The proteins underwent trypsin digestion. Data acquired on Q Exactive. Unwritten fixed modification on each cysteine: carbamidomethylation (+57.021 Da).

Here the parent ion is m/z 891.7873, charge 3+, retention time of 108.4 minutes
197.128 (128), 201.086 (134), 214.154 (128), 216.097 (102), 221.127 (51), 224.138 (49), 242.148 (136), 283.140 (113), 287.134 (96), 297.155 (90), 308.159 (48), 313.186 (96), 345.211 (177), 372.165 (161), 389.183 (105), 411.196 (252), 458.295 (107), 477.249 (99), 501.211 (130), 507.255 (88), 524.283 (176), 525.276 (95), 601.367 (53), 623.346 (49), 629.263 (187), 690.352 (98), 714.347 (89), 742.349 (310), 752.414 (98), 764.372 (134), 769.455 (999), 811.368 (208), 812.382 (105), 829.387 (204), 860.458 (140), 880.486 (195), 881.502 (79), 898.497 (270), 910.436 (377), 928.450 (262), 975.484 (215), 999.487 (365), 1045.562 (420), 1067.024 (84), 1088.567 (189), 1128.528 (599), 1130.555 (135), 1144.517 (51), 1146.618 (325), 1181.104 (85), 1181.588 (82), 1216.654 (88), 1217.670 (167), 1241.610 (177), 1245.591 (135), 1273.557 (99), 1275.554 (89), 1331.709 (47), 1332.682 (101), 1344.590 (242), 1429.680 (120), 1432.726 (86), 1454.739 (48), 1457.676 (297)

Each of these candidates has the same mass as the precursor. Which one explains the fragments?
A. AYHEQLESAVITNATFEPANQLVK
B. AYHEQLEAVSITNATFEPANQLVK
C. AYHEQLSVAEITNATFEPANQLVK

C, which is AYHEQLSVAEITNATFEPANQLVK. Count the b and y ions that match: 15 for A, 15 for B and 17 for C.

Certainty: 99%
Peak annotations: [(769.455, "y7"), (1128.528, "b10"), (1045.562, "y9"), (910.436, "b8-H2O"), (999.487, "b9"), (1146.618, "y10"), (742.349, "b6"), (898.497, "y8"), (928.450, "b8"), (411.196, "PANQ internal"), (811.368, "b7-H2O"), (829.387, "b7"), (880.486, "y8-H2O"), (629.263, "b5"), (1241.610, "b11"), (524.283, "PANQL internal"), (372.165, "b3"), (242.148, "QL internal"), (201.086, "AE internal"), (764.372, "b14++"), (501.211, "b4"), (214.154, "QL-CO internal"), (283.140, "PAN internal"), (216.097, "TN internal"), (287.134, "TNA internal"), (1432.726, "y13"), (601.367, "y5"), (623.346, "PANQLV internal"), (1331.709, "y12")]